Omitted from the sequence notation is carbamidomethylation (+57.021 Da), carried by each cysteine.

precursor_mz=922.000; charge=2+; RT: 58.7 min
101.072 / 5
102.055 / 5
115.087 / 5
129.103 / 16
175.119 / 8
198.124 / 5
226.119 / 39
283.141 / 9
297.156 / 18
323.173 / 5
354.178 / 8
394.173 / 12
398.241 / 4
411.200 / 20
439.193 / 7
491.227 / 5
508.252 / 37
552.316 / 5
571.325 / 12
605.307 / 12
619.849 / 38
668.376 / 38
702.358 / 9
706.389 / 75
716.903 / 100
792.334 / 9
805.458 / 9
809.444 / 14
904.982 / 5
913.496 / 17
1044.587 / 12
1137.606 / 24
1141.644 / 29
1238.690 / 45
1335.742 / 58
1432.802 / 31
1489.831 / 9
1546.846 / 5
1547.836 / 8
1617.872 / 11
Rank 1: PQAGGPPPPPAAVPGPGPGPK
Assignment confidence: almost certain
PTMs: none; Calculated mass: 1841.9788 Da; Share of listed intensity explained: 92%; Stretches of unproven order: P1-Q2, P10-A12, P14-G15, P16-G17, P18-K21
Ion assignments: imm(Q) (101.072); y1-18 (129.103); a2 (198.124); b2 (226.119); internal-AGGP (283.141); b3 (297.156); b4 (354.178); b5-17 (394.173); y4 (398.241); b5 (411.200); b6-17 (491.227); b6 (508.252); y6 (552.316); y13^2 (571.325); b7 (605.307); y14^2 (619.849); y15^2 (668.376); b8 (702.358); y8 (706.389); y16^2 (716.903); y9 (805.458); y19^2 (809.444); y12 (1044.587); b13 (1137.606); y13 (1141.644); y14 (1238.690); y15 (1335.742); y16 (1432.802); y17 (1489.831); y18 (1546.846); y18 iso1 (1547.836); y19 (1617.872)

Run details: Derived from Homo sapiens. Sample details: strain: K562; material: nuclear fraction; extract: total protein; method: nanoLC-MS/MS Q Exactive Plus, data-dependent. Fragmentation mode: HCD.